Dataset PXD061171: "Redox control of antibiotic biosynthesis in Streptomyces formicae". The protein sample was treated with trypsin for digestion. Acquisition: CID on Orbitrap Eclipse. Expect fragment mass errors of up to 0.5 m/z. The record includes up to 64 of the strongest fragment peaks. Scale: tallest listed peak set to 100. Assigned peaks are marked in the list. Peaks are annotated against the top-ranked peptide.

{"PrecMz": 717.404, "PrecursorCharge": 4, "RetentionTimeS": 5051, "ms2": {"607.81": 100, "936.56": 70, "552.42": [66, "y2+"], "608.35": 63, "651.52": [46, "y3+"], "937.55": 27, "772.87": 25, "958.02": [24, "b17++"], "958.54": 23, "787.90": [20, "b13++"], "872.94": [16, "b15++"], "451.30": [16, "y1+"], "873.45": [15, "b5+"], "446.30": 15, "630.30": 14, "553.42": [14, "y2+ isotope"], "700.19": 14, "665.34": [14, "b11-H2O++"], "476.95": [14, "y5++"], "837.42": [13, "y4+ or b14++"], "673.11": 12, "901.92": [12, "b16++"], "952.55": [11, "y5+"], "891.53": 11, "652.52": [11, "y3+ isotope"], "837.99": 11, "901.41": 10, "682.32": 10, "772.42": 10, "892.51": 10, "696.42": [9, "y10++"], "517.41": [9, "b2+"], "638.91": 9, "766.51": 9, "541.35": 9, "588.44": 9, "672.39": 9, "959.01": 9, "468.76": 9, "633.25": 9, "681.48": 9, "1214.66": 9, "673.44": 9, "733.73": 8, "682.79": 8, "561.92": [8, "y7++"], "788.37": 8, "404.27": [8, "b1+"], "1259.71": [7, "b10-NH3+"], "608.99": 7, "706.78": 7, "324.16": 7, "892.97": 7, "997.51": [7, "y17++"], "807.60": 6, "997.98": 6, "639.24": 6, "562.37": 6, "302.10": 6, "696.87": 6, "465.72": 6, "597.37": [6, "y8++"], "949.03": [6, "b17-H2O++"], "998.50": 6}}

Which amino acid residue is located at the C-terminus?
K, lysine.

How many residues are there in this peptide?
Number of residues: 22.

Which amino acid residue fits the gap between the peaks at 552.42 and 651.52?
The step is 99.10; valine (V) has residue mass 99.07 and matches it.

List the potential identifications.
[TMTpro]-VLNNQGSGTTAQVVAGIDWVTK[TMTpro]
Certainty: very strong

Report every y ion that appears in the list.
y1, y2, y3, y5, y7, y8, y10 and y17.